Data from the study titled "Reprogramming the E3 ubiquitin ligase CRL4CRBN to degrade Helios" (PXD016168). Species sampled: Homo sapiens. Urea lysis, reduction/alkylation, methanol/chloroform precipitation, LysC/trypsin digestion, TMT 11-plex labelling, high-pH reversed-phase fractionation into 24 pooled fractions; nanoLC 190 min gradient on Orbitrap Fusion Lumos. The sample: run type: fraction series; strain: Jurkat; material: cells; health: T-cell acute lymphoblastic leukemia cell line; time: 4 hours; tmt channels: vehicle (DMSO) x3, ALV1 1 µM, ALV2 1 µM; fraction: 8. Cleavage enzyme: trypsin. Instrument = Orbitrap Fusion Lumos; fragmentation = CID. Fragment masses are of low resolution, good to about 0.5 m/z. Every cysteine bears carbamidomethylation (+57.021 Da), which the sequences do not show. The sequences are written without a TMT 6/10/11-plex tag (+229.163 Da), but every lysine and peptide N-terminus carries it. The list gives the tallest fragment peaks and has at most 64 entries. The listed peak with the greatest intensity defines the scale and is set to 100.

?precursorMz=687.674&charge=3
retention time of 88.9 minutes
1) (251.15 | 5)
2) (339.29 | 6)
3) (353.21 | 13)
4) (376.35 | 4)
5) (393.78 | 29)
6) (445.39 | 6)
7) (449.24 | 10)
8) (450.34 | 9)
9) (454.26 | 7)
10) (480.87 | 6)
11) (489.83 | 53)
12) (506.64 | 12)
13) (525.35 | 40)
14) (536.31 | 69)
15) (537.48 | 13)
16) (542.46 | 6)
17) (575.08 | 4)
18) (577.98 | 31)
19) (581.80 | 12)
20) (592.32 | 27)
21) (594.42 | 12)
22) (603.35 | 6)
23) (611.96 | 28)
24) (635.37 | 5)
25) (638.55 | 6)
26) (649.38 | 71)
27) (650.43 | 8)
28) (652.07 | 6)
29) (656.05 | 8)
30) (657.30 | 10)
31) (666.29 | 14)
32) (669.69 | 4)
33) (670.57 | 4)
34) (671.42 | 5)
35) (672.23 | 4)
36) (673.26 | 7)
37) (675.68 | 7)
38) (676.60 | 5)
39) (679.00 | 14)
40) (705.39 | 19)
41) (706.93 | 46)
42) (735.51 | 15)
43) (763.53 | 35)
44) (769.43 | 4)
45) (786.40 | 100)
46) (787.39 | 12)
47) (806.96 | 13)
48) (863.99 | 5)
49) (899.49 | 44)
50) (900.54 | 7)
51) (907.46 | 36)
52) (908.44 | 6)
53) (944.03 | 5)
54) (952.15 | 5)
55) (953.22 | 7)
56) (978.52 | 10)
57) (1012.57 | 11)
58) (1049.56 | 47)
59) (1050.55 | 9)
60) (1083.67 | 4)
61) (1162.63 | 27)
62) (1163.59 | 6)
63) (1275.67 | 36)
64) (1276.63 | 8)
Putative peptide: SCDISDAALLHLSNCR (confident)
PTMs: only the fixed ones
Formula: C81[13C]4H142N25[15N]O29S2
Monoisotopic mass: 2059.9982 Da
Explained intensity: 83%
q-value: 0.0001
Protein: Protein AMN1 homolog (AMN1, Q8IY45)
Location: 70-85
Residues the ladder does not order: S1-D3, N14-C15
Fragment matches:
  353.21 b4 2+
  393.78 y6 2+
  449.24 y3
  489.83 b7 2+
  506.64 y8 2+
  525.35 b8 2+
  536.31 y4
  537.48 y4 M+1
  542.46 y9 2+
  577.98 y10 2+
  581.80 b9 2+
  592.32 b3
  635.37 y11 2+
  638.55 b10 2+
  649.38 y5
  650.43 y5 M+1
  679.00 y12 2+
  705.39 b4
  706.93 b11 2+
  735.51 y13 2+
  763.53 b12 2+
  769.43 y6-NH3
  786.40 y6
  787.39 y6 M+1
  806.96 b13 2+
  899.49 y7
  900.54 y7 M+1
  907.46 b6
  908.44 b6 M+1
  944.03 b15 2+
  978.52 b7
  1012.57 y8
  1049.56 b8
  1050.55 b8 M+1
  1083.67 y9
  1162.63 b9
  1163.59 b9 M+1
  1275.67 b10
  1276.63 b10 M+1